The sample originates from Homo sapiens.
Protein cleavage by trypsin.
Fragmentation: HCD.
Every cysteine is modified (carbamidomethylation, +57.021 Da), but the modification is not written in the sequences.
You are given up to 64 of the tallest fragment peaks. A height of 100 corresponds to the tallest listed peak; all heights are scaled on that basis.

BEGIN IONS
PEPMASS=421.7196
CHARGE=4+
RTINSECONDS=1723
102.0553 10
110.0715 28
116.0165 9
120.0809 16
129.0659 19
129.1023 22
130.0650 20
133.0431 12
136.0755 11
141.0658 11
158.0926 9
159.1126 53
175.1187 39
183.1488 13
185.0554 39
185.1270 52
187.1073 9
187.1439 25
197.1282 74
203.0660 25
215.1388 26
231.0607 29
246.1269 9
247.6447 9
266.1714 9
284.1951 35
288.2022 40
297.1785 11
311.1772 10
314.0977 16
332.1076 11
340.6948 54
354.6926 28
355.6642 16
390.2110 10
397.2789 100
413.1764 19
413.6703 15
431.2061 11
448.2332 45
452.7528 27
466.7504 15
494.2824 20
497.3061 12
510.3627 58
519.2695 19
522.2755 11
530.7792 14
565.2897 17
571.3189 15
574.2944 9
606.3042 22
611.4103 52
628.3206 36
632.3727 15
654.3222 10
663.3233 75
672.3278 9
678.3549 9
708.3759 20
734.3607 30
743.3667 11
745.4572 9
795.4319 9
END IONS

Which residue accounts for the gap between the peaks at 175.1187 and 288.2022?
Delta = 113.0835; match: leucine or isoleucine (L/I) (residue mass 113.0841).

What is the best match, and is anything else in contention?
ELSVIRDHAGSACLR, almost certain, 99%

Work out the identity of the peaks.
663.3233: y6
448.2332: y3
288.2022: y2
175.1187: y1
628.3206: y11^2+
734.3607: y7
110.0715: H immonium
215.1388: a2
606.3042: y5
519.2695: y4
466.7504: b8-H2O^2+
530.7792: b10-H2O^2+
133.0431: C(cam) immonium
431.2061: y3-NH3
522.2755: int. IRDH
102.0553: a1
574.2944: b11-H2O^2+
158.0926: y1-NH3
795.4319: b7-H2O

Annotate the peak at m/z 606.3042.
The ion y5 gives the peak at m/z 606.3042; it corresponds to the last 5 residues (SACLR), charge 1+.

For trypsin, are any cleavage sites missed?
1 skipped, after R6.

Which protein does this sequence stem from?
DNA-directed RNA polymerase III subunit RPC1 (POLR3A, O14802), residues 755 to 769.